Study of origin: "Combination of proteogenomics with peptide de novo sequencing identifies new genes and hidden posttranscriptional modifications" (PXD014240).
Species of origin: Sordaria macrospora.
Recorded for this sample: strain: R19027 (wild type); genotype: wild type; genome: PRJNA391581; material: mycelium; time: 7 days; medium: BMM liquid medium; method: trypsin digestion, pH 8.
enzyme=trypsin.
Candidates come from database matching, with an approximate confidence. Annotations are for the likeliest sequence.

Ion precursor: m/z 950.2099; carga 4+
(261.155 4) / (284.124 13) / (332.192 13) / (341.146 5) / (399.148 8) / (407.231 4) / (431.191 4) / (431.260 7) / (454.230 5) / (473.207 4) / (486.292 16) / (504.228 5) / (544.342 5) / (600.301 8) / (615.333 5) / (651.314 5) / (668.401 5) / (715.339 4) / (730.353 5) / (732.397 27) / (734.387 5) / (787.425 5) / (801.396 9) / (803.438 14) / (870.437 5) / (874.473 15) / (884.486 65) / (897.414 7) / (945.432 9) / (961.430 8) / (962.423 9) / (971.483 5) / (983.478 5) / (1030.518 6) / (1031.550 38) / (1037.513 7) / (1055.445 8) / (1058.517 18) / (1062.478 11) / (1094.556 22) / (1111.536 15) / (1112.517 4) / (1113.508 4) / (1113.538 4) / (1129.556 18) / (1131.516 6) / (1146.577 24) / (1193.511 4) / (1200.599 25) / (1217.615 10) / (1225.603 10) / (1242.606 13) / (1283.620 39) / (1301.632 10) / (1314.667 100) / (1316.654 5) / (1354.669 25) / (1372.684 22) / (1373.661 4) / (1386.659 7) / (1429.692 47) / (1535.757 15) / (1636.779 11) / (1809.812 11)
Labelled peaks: 261.155 y2+ +NK, 332.192 y3+ +A, 431.260 y4+ +V, 544.342 y5+ +L, 787.425 y7+ +NE, 884.486 y8+ +P, 1031.550 y9+ +F, 1146.577 y10+ +D, 1217.615 y11+ +A, 1314.667 y12+ +P, 1429.692 y13+ +D, 715.339 y13++, 870.437 b8+, 971.483 b9+ +T, 1058.517 b10+ +S, 1129.556 b11+ +A, 1200.599 b12+ +A, 1301.632 b13+ +T, 1372.684 b14+ +A, 1535.757 b15+ +Y, 1636.779 b16+ +T, 1242.606 b24++, 600.301 y11-H2O++, 1111.536 b11-H2O+, 1112.517 b11-NH3+, 1283.620 b13-H2O+, 1354.669 b14-H2O+, 284.124 DPA internal, 341.146 PNE internal, 399.148 DPAD internal, 431.191 PADF internal, 454.230 PNEL internal
ID: AVTYQLGHTSAATAYTFADANTIDPADFPNELVANK
Assignment confidence: confident, 99%
Molecular formula: C169H253N43O57 | Monoisotopic mass: 3796.8220 Da | Error: -3.0 ppm | Explained intensity: 69% | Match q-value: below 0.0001 | Neutral mass: 3796.810 Da | Stretches of unproven order: A1-H8, F17-I23, N30-E31, N35-K36
Probably co-isolated: MLDNKDEVLTTMAGSFGYAAPEVM(ox)LK, 3+, precursor 949.79. Ions: 407.231 y3+, 732.397 y6+, 874.473 y8+, 945.432 b8+, 1094.556 y10+